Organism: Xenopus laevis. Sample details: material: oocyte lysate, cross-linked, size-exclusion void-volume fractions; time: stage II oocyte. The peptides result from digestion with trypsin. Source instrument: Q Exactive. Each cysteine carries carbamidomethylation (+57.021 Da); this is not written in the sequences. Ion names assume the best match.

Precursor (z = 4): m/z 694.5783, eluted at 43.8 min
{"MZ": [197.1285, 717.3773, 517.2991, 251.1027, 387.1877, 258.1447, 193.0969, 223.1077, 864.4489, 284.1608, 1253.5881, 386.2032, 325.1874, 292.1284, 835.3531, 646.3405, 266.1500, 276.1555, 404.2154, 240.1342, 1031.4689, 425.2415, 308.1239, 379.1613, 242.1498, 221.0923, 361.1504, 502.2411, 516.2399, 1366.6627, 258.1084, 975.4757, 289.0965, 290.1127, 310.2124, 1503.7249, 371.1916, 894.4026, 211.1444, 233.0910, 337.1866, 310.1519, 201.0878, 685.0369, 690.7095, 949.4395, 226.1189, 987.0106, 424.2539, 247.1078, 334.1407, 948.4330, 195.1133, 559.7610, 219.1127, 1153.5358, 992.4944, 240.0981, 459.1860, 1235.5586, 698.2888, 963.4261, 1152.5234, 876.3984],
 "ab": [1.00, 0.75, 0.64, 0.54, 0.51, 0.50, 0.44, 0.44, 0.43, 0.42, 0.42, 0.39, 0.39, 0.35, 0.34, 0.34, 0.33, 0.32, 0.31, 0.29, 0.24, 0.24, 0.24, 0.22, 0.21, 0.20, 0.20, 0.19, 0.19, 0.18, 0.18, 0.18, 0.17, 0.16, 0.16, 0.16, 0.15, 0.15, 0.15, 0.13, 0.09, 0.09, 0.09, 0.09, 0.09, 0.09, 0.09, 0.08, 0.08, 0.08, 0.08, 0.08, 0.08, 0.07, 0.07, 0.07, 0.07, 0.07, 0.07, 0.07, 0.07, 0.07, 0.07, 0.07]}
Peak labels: 276.1555 is y2 +EK; 404.2154 is y3 +Q; 517.2991 is y4 +L; 646.3405 is y5 +E; 717.3773 is y6 +A; 864.4489 is y7 +F; 992.4944 is y8 +Q; 1152.5234 is y9 +C; 1253.5881 is y10 +T; 1366.6627 is y11 +I; 1503.7249 is y12 +H; 292.1284 is b3 +AGY; 379.1613 is b4 +S; 963.4261 is b9; 258.1447 is y2-18; 386.2032 is y3-18; 387.1877 is y3-17; 975.4757 is y8-17; 1235.5586 is y10-18; 361.1504 is b4-18; 193.0969 is int GY-28; 197.1285 is int PV; 201.0878 is int AE; 219.1127 is int FA; 221.0923 is int GY; 223.1077 is int YS-28; 233.0910 is int YS-18; 240.0981 is int QE-18; 242.1498 is int LQ; 251.1027 is int YS; 258.1084 is int QE; 266.1500 is int SPV-18; 284.1608 is int SPV; 289.0965 is int CQ; 290.1127 is int GYS-18; 308.1239 is int GYS; 310.1519 is int HTA; 310.2124 is int PVI; 371.1916 is int ELQ; 425.2415 is int PVID; 1153.5358 is y9 iso1
Peptide call: AGYSPVIDCHTAHITCQFAELQEK
Est. probability: 99%
PTMs: only the fixed ones | Chemical formula: C120H183N33O39S2 | Theoretical neutral mass: 2774.2792 Da | Explained intensity: 79% | Backbone bonds with an ion: 14 of 23 | Precursor neutral mass: 2774.284 Da | Order taken from the database: A1-Y3, P5-C9, H10-A12, E23-K24